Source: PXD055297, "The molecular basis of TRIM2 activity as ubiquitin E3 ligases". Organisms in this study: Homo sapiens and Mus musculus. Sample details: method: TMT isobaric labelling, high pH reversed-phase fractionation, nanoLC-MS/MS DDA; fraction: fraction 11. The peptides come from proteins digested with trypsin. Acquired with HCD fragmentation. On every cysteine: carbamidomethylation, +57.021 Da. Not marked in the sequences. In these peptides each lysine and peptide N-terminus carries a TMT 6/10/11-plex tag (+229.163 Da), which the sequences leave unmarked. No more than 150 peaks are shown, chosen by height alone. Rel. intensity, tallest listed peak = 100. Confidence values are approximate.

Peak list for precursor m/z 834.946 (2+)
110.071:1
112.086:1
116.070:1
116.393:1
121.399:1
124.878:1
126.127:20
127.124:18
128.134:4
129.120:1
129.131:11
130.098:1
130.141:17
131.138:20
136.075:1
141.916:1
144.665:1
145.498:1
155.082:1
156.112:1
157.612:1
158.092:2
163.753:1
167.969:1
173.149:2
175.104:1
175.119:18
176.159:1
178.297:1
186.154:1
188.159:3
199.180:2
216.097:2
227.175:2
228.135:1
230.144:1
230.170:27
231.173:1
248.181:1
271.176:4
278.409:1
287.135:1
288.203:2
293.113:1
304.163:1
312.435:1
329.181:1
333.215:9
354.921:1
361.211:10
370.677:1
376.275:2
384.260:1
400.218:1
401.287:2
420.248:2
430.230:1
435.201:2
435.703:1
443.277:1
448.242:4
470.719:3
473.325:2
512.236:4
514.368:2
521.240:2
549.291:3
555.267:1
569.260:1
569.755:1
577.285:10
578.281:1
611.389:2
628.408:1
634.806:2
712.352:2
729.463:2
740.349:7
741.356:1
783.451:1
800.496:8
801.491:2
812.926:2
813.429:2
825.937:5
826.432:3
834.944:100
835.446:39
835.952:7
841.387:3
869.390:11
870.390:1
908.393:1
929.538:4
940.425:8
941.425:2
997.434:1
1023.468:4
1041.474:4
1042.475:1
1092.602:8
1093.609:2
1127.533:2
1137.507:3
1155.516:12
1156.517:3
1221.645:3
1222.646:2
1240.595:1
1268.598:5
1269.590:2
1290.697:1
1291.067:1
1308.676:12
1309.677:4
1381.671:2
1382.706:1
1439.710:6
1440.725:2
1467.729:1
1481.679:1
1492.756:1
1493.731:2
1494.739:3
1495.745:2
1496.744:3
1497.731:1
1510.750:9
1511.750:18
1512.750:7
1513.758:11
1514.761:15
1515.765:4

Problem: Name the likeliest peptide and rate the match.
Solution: MSEYEATNLLIR, probability 0.99

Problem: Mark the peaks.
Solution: 112.086 (imm. R-NH3), 126.127 (reporter), 127.124 (reporter), 128.134 (reporter), 129.131 (reporter), 130.141 (reporter), 131.138 (reporter), 136.075 (imm. Y), 158.092 (y1-NH3), 175.119 (y1), 199.180 (int LL-CO), 216.097 (int TN), 227.175 (int LL), 228.135 (int NL), 230.170 (tag ion), 231.173 (tag ion 13C), 271.176 (y2-NH3), 287.135 (int ATN), 288.203 (y2), 293.113 (int EY), 329.181 (int TNL), 333.215 (a1), 361.211 (b1), 384.260 (y3-NH3), 400.218 (int ATNL), 401.287 (y3), 420.248 (a2), 430.230 (b2-H2O), 448.242 (b2), 514.368 (y4), 549.291 (a3), 577.285 (b3), 611.389 (y5-NH3), 628.408 (y5), 712.352 (a4), 729.463 (y6), 740.349 (b4), 741.356 (b4 13C), 800.496 (y7), 825.937 (p-H2O++), 826.432 (p-H2O++ 13C), 834.944 (p++), 835.446 (p++ 13C), 835.952 (p++ 13C2), 869.390 (b5), 870.390 (b5 13C), 929.538 (y8), 940.425 (b6), 941.425 (b6 13C), 1023.468 (b7-H2O), 1041.474 (b7), 1042.475 (b7 13C), 1092.602 (y9), 1093.609 (y9 13C), 1137.507 (b8-H2O), 1155.516 (b8), 1156.517 (b8 13C), 1221.645 (y10), 1222.646 (y10 13C), 1268.598 (b9), 1308.676 (y11), 1309.677 (y11 13C), 1381.671 (b10)